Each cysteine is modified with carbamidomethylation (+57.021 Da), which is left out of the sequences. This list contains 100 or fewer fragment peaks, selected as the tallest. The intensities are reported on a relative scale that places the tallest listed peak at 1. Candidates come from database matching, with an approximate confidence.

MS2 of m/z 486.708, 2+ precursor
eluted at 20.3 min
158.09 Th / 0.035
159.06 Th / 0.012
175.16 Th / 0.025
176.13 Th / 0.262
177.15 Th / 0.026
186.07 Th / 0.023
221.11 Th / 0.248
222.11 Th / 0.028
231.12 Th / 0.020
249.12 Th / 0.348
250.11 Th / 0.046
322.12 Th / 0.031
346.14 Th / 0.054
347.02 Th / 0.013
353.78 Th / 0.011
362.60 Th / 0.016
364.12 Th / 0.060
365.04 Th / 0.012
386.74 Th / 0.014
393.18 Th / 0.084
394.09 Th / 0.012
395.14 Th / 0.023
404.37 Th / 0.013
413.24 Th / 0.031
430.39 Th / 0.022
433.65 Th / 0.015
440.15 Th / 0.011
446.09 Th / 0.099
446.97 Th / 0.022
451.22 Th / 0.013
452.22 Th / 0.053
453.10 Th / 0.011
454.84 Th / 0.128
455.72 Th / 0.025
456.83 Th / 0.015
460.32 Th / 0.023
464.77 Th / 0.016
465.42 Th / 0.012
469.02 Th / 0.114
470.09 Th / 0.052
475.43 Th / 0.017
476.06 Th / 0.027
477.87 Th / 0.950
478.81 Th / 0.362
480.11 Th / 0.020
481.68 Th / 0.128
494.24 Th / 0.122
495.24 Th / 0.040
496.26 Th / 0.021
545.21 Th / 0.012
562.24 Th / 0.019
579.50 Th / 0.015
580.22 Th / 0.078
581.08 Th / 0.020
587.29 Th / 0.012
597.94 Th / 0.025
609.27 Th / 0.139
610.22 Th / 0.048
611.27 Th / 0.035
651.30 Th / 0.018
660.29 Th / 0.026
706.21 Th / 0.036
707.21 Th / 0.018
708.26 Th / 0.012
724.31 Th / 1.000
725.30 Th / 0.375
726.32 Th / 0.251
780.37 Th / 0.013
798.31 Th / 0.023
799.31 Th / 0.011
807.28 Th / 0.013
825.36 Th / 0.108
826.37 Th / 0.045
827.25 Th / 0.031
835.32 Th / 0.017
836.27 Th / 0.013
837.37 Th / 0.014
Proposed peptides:
- FTDDTAM[+15.9949]R (high)
Mods: oxidation on M7; Theoretical neutral mass: 971.4018 Da; Intensity explained: 64%; Cleavages seen: 7 of 7; Taxon: Escherichia coli; Measured neutral mass: 971.401 Da; Order taken from the database: none
Explained peaks: 175.16 -> y1, 322.12 -> y2, 393.18 -> y3, 494.24 -> y4, 609.27 -> y5, 724.31 -> y6, 825.36 -> y7, 413.24 -> y7++, 249.12 -> b2, 364.12 -> b3, 580.22 -> b5, 798.31 -> b7, 158.09 -> y1-NH3, 706.21 -> y6-H2O, 346.14 -> b3-H2O, 221.11 -> a2, 477.87 -> prec-H2O++, 365.04 -> b3 iso1, 394.09 -> y3 iso1, 495.24 -> y4 iso1, 581.08 -> b5 iso1, 610.22 -> y5 iso1, 725.30 -> y6 iso1, 799.31 -> b7 iso1, 826.37 -> y7 iso1

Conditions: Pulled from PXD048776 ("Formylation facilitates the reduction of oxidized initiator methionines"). Sample from Escherichia coli. Conditions of this sample: method: C18 nanoLC, Orbitrap Fusion Lumos, positive mode, DDA CID. Enzyme: trypsin. Peptide fragmentation: CID. Fragment m/z values are accurate only to about 0.5.